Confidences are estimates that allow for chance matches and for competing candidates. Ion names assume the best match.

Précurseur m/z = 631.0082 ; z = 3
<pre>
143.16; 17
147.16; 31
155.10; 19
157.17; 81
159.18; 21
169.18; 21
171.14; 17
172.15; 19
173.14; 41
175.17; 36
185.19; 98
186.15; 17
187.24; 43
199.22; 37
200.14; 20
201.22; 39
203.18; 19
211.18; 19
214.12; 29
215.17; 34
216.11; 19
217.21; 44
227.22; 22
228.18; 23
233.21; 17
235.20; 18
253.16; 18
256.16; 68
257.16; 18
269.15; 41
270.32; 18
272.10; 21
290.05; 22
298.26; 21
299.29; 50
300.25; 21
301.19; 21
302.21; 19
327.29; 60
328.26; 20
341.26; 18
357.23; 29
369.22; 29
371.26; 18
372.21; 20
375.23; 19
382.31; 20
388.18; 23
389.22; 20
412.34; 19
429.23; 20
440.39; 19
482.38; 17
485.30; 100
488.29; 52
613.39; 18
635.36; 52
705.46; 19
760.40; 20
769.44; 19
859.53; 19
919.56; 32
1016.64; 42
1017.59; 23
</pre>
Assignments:
ion	m/z
y5	485.30
b2	185.19
a2	157.17
b3	256.16
b4	327.29
y1	147.16
a3	228.18
y4	388.18
b5	440.39
y7	769.44
a5	412.34
y4-NH3	371.26
Candidate: LAAAILGGVDQIHM(ox)PPGSK, 0.90
Mods: oxidation on M14
Matched intensity: 30%
Bond coverage: 8 of 18
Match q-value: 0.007
Taxon: Apis mellifera
Observed mass: 1890.003 Da
Order not fixed by the main ion series: L1-A2, L6-I12, H13-M14, P16-S18

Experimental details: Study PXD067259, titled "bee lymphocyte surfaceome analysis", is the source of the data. The sample under study is from Apis mellifera. The sample: material: hemocytes; extract: cell-surface tryptic shaving peptides. Proteolysis: trypsin. Setup: Orbitrap Exploris 240, HCD. Fragments were measured at unit resolution, so match them within 0.5 m/z.